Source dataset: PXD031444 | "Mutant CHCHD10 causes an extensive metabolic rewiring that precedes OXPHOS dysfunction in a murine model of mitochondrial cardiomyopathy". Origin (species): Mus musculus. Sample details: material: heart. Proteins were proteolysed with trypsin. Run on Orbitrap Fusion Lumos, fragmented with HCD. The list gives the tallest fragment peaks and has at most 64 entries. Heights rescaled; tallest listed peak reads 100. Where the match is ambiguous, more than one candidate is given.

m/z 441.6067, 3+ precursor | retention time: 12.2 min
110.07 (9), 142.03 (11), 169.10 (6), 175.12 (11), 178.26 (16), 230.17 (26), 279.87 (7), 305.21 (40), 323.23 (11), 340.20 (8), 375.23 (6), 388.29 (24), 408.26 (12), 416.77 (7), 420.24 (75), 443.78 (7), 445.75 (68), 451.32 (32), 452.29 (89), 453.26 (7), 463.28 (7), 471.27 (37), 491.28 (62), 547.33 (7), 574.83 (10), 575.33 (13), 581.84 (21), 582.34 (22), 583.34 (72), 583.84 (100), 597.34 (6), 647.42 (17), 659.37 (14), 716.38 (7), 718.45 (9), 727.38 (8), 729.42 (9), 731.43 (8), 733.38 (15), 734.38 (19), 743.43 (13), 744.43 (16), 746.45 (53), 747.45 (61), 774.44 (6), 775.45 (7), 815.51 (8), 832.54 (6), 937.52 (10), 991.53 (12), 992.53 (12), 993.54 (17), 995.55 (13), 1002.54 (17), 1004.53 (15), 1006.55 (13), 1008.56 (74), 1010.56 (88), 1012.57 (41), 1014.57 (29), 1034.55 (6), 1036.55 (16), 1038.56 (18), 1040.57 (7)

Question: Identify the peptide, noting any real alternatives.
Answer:
* [+304.2071]-DAPAGRK[+304.2071] - 99%

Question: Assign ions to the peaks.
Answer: [(305.21, "cleaved tag"), (408.26, "y5-NH3 2+"), (416.77, "y5 2+"), (420.24, "b1"), (443.78, "y6-NH3 2+"), (451.32, "y1"), (452.29, "y6 2+"), (463.28, "a2"), (491.28, "b2"), (647.42, "y3-NH3"), (659.37, "b4"), (718.45, "y4-NH3"), (815.51, "y5-NH3"), (832.54, "y5")]

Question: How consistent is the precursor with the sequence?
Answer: From the calculated m/z, 441.6061, an error of +1.5 ppm follows.

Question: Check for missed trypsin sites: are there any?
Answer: 1 skipped, after R6.

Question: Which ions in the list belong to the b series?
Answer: b1, b2 and b4.